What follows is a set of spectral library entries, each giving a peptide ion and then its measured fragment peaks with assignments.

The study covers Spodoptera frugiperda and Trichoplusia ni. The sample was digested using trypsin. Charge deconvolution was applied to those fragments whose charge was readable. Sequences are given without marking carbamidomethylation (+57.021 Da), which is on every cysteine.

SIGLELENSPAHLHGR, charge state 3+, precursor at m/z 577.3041
MZ=110.072; rel=14; assignment=imm H,
MZ=115.087; rel=3,
MZ=120.081; rel=10,
MZ=127.087; rel=4,
MZ=128.107; rel=7,
MZ=129.102; rel=11,
MZ=130.087; rel=4,
MZ=131.082; rel=3,
MZ=136.076; rel=14,
MZ=143.118; rel=21; assignment=int(IG-CO),
MZ=147.113; rel=7,
MZ=155.082; rel=4,
MZ=159.077; rel=3,
MZ=171.113; rel=17; assignment=int(IG),
MZ=172.087; rel=3,
MZ=173.129; rel=100; assignment=a2+,
MZ=175.119; rel=11; assignment=y1+,
MZ=183.056; rel=24,
MZ=185.092; rel=3; assignment=int(SP),
MZ=197.129; rel=4,
MZ=201.124; rel=19; assignment=b2+,
MZ=212.102; rel=3,
MZ=213.087; rel=3,
MZ=215.139; rel=11; assignment=int(LE-CO),
MZ=225.123; rel=3; assignment=int(LE-H2O),
MZ=226.119; rel=4,
MZ=232.141; rel=11; assignment=y2+,
MZ=243.134; rel=8; assignment=int(LE),
MZ=251.150; rel=4; assignment=int(HL),
MZ=258.145; rel=17; assignment=b3+,
MZ=283.142; rel=2,
MZ=284.172; rel=3,
MZ=300.156; rel=10; assignment=int(GLE),
MZ=364.150; rel=3,
MZ=369.200; rel=13; assignment=y3+,
MZ=397.183; rel=3,
MZ=482.284; rel=11; assignment=y4+,
MZ=499.236; rel=5,
MZ=512.324; rel=4,
MZ=563.306; rel=5,
MZ=614.331; rel=6,
MZ=619.344; rel=14; assignment=y5+,
MZ=657.369; rel=2,
MZ=690.382; rel=4; assignment=y6+,
MZ=713.399; rel=3,
MZ=739.400; rel=3,
MZ=756.415; rel=3,
MZ=757.344; rel=8,
MZ=787.433; rel=36; assignment=y7+,
MZ=814.446; rel=7,
MZ=874.463; rel=14; assignment=y8+,
MZ=939.390; rel=2,
MZ=942.508; rel=3,
MZ=971.485; rel=5; assignment=y9-NH3+,
MZ=988.508; rel=19; assignment=y9+,
MZ=1099.539; rel=7; assignment=y10-H2O+,
MZ=1117.551; rel=15; assignment=y10+,
MZ=1230.636; rel=10; assignment=y11+,
MZ=1323.642; rel=2,
MZ=1341.663; rel=5; assignment=y12-H2O+,
MZ=1359.674; rel=4; assignment=y12+,
MZ=1529.785; rel=5; assignment=y14+,
MZ=1631.798; rel=2,
MZ=1856.918; rel=3
Probability correct: 99%

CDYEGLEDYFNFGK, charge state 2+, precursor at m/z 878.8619
MZ=116.017; rel=3,
MZ=120.081; rel=21; assignment=imm F,
MZ=122.072; rel=9,
MZ=129.103; rel=13; assignment=y1-H2O+,
MZ=130.087; rel=5; assignment=y1-NH3+,
MZ=133.043; rel=27; assignment=a1+,
MZ=136.076; rel=49; assignment=imm Y,
MZ=139.051; rel=5,
MZ=143.118; rel=4; assignment=int(GL-CO),
MZ=147.113; rel=10; assignment=y1+,
MZ=157.061; rel=8,
MZ=171.112; rel=3; assignment=int(GL),
MZ=175.119; rel=5,
MZ=185.056; rel=28,
MZ=186.124; rel=5; assignment=y2-H2O+,
MZ=201.124; rel=3,
MZ=204.134; rel=28; assignment=y2+,
MZ=230.060; rel=25,
MZ=234.124; rel=3; assignment=int(FN-CO),
MZ=243.134; rel=3; assignment=int(LE),
MZ=245.076; rel=4; assignment=int(ED),
MZ=247.111; rel=5,
MZ=248.071; rel=12; assignment=a2+,
MZ=251.103; rel=10; assignment=int(DY-CO),
MZ=258.055; rel=7; assignment=b2-H2O+,
MZ=259.038; rel=6,
MZ=262.119; rel=9; assignment=int(FN),
MZ=265.118; rel=8; assignment=int(YE-CO),
MZ=276.065; rel=100; assignment=b2+,
MZ=279.096; rel=16; assignment=int(DY),
MZ=282.143; rel=6; assignment=int(EGL-H2O),
MZ=288.203; rel=5,
MZ=293.114; rel=14; assignment=int(YE),
MZ=300.155; rel=3; assignment=int(EGL),
MZ=350.135; rel=9; assignment=int(YEG),
MZ=351.203; rel=29; assignment=y3+,
MZ=358.163; rel=3; assignment=int(LED),
MZ=379.164; rel=4,
MZ=387.167; rel=32,
MZ=393.123; rel=4,
MZ=394.106; rel=4,
MZ=408.140; rel=7; assignment=int(DYE),
MZ=411.134; rel=12; assignment=a3+,
MZ=411.186; rel=4,
MZ=415.186; rel=4; assignment=int(GLED),
MZ=425.183; rel=4; assignment=int(YFN),
MZ=439.129; rel=42; assignment=b3+,
MZ=448.220; rel=11; assignment=y4-NH3+,
MZ=465.247; rel=28; assignment=y4+,
MZ=472.257; rel=5,
MZ=500.251; rel=8,
MZ=526.215; rel=7,
MZ=540.202; rel=3,
MZ=578.250; rel=4,
MZ=595.291; rel=4,
MZ=612.317; rel=20; assignment=y5+,
MZ=775.378; rel=19; assignment=y6+,
MZ=890.404; rel=11; assignment=y7+,
MZ=1001.436; rel=5; assignment=y8-H2O+,
MZ=1019.449; rel=16; assignment=y8+,
MZ=1132.535; rel=4; assignment=y9+,
MZ=1189.554; rel=19; assignment=y10+,
MZ=1300.589; rel=3; assignment=y11-H2O+,
MZ=1318.594; rel=6; assignment=y11+
Probability correct: 99%

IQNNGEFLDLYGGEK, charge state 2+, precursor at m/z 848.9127
MZ=110.072; rel=20,
MZ=120.081; rel=33; assignment=imm F,
MZ=129.102; rel=49; assignment=y1-H2O+,
MZ=130.087; rel=24; assignment=y1-NH3+,
MZ=131.118; rel=94,
MZ=136.076; rel=27; assignment=imm Y,
MZ=147.113; rel=50; assignment=y1+,
MZ=174.055; rel=17,
MZ=175.119; rel=18,
MZ=183.113; rel=9,
MZ=183.149; rel=11,
MZ=187.071; rel=9; assignment=int(GE),
MZ=197.129; rel=12,
MZ=199.181; rel=10,
MZ=200.139; rel=34,
MZ=201.124; rel=19; assignment=int(LD-CO),
MZ=208.097; rel=13,
MZ=211.144; rel=13,
MZ=214.155; rel=13; assignment=a2+,
MZ=215.139; rel=9,
MZ=218.150; rel=10,
MZ=225.099; rel=10,
MZ=225.123; rel=50; assignment=b2-NH3+,
MZ=226.082; rel=18; assignment=int(GGE-H2O),
MZ=227.176; rel=10,
MZ=228.134; rel=12,
MZ=229.093; rel=21; assignment=int(NN),
MZ=229.118; rel=9; assignment=int(LD),
MZ=240.134; rel=9,
MZ=242.150; rel=91; assignment=b2+,
MZ=243.108; rel=21; assignment=int(QN),
MZ=243.133; rel=12,
MZ=244.093; rel=9; assignment=int(GGE),
MZ=258.145; rel=15; assignment=y2-H2O+,
MZ=274.120; rel=12,
MZ=276.156; rel=14; assignment=y2+,
MZ=289.188; rel=10,
MZ=332.161; rel=10,
MZ=333.177; rel=28; assignment=y3+,
MZ=356.190; rel=17; assignment=b3+,
MZ=376.189; rel=18; assignment=int(FLD),
MZ=390.198; rel=100; assignment=y4+,
MZ=397.143; rel=13,
MZ=398.132; rel=11,
MZ=402.270; rel=8,
MZ=509.163; rel=18,
MZ=526.185; rel=13,
MZ=553.262; rel=83; assignment=y5+,
MZ=612.409; rel=20,
MZ=666.347; rel=71; assignment=y6+,
MZ=734.337; rel=9,
MZ=781.371; rel=91; assignment=y7+,
MZ=842.444; rel=23,
MZ=885.523; rel=13,
MZ=894.459; rel=56; assignment=y8+,
MZ=1041.526; rel=74; assignment=y9+,
MZ=1170.579; rel=11; assignment=y10+,
MZ=1227.588; rel=42; assignment=y11+,
MZ=1341.646; rel=9,
MZ=1342.630; rel=15,
MZ=1438.656; rel=9; assignment=y13-NH3+,
MZ=1439.640; rel=9,
MZ=1455.672; rel=39; assignment=y13+,
MZ=1548.700; rel=9
Probability correct: 99%

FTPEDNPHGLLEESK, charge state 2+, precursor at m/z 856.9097
MZ=110.072; rel=6; assignment=imm H,
MZ=120.081; rel=27; assignment=imm F,
MZ=126.055; rel=7,
MZ=129.102; rel=27; assignment=y1-H2O+,
MZ=130.086; rel=11; assignment=y1-NH3+,
MZ=136.076; rel=8,
MZ=138.055; rel=14,
MZ=147.113; rel=22; assignment=y1+,
MZ=168.066; rel=7,
MZ=171.113; rel=4; assignment=int(GL),
MZ=175.119; rel=11,
MZ=176.107; rel=46,
MZ=186.091; rel=5,
MZ=199.108; rel=22; assignment=int(TP),
MZ=204.087; rel=13,
MZ=215.139; rel=4; assignment=int(LE-CO),
MZ=216.134; rel=10; assignment=y2-H2O+,
MZ=221.128; rel=46; assignment=a2+,
MZ=227.102; rel=20; assignment=int(PE),
MZ=230.080; rel=7,
MZ=234.145; rel=44; assignment=y2+,
MZ=235.119; rel=6; assignment=int(PH),
MZ=242.150; rel=4,
MZ=243.134; rel=10; assignment=int(LE),
MZ=244.093; rel=4,
MZ=249.123; rel=12; assignment=b2+,
MZ=296.158; rel=5,
MZ=298.176; rel=6,
MZ=313.116; rel=4,
MZ=342.129; rel=29; assignment=int(PED),
MZ=345.176; rel=17; assignment=y3-H2O+,
MZ=363.188; rel=10; assignment=y3+,
MZ=405.225; rel=5; assignment=int(PHGL),
MZ=428.177; rel=4,
MZ=439.139; rel=4,
MZ=456.171; rel=22; assignment=int(PEDN),
MZ=474.219; rel=5; assignment=y4-H2O+,
MZ=492.230; rel=13; assignment=y4+,
MZ=518.309; rel=4; assignment=int(PHGLL),
MZ=605.315; rel=12; assignment=y5+,
MZ=647.352; rel=5; assignment=int(PHGLLE),
MZ=662.290; rel=4,
MZ=690.287; rel=9; assignment=int(PEDNPH),
MZ=714.844; rel=4,
MZ=715.335; rel=5,
MZ=718.403; rel=6; assignment=y6+,
MZ=747.315; rel=4,
MZ=775.418; rel=45; assignment=y7+,
MZ=860.392; rel=13,
MZ=912.477; rel=26; assignment=y8+,
MZ=973.480; rel=10,
MZ=975.464; rel=11,
MZ=991.519; rel=7; assignment=y9-H2O+,
MZ=1009.531; rel=57; assignment=y9+,
MZ=1102.516; rel=14,
MZ=1123.568; rel=8; assignment=y10+,
MZ=1156.586; rel=10,
MZ=1231.561; rel=20,
MZ=1238.598; rel=23; assignment=y11+,
MZ=1367.644; rel=13; assignment=y12+,
MZ=1446.675; rel=20,
MZ=1446.692; rel=5; assignment=y13-H2O+,
MZ=1464.696; rel=100; assignment=y13+,
MZ=1566.744; rel=6
Probability correct: 99%